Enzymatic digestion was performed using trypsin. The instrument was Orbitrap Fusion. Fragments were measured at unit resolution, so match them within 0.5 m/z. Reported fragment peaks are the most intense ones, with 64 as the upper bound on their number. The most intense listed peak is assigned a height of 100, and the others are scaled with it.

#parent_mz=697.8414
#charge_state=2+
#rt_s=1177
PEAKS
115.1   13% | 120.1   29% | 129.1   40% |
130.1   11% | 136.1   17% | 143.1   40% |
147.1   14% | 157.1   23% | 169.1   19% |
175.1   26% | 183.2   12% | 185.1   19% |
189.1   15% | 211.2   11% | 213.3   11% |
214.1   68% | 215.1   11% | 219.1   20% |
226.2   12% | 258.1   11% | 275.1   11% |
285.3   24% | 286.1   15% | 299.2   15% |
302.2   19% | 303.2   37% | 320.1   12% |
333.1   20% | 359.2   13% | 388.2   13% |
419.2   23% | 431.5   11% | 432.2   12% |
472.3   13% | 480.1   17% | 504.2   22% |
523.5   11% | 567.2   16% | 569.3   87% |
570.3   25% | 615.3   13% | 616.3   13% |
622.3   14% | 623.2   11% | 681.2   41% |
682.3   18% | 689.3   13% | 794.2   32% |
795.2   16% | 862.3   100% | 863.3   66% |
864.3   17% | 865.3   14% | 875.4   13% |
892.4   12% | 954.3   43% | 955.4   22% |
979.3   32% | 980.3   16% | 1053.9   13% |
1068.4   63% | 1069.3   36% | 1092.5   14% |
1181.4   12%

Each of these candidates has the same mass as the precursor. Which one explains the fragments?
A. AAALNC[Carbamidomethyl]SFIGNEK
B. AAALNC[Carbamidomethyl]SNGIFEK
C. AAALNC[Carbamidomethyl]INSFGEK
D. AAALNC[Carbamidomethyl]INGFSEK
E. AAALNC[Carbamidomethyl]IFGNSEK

Answer: C
Number of matched b and y ions: 7 for A, 7 for B, 11 for C, 9 for D and 8 for E.

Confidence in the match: almost certain
Peak annotations:
115.1 a(2)
120.1 immonium F
129.1 y(1)-H2O
143.1 b(2)
147.1 y(1)
214.1 b(3)
258.1 y(2)-H2O
299.2 a(4)
333.1 y(3)
480.1 y(4)
567.2 y(5)
681.2 y(6)
682.3 y(6)+i
794.2 y(7)
795.2 y(7)+i
954.3 y(8)
955.4 y(8)+i
1068.4 y(9)
1069.3 y(9)+i
1181.4 y(10)